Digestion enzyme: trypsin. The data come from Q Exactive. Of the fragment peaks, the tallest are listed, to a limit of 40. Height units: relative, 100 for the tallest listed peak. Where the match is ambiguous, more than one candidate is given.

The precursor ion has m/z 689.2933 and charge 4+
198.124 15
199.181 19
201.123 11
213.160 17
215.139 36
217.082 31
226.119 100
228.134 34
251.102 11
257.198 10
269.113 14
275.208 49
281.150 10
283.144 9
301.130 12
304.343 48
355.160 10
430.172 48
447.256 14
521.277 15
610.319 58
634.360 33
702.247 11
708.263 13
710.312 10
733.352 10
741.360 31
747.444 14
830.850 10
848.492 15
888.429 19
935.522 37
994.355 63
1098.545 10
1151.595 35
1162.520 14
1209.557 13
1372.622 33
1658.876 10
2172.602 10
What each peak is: 275.208: y2 +KK, 447.256: y4 +GD, 610.319: y5 +Y, 741.360: y6 +M, 888.429: y7 +F, 1209.557: y10 +SAY, 1372.622: y11 +Y, 430.172: b3 +YEH, 708.263: b5 +YD, 994.355: b8 +NGD, 257.198: y2-H2O, 710.312: PQYSAY internal
Top candidate: YEHYDNGDYPQYSAYFMYGDKK
Confidence: 90%
Elemental formula: C127H164N28O40S | Share of listed intensity explained: 37% | Bonds covered: 10 of 21 | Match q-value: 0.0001 | Observed mass: 2753.144 Da | Order not fixed by the main ion series: Y1-H3, Y4-D5, N6-D8, Y9-Q11, S13-Y15, G19-D20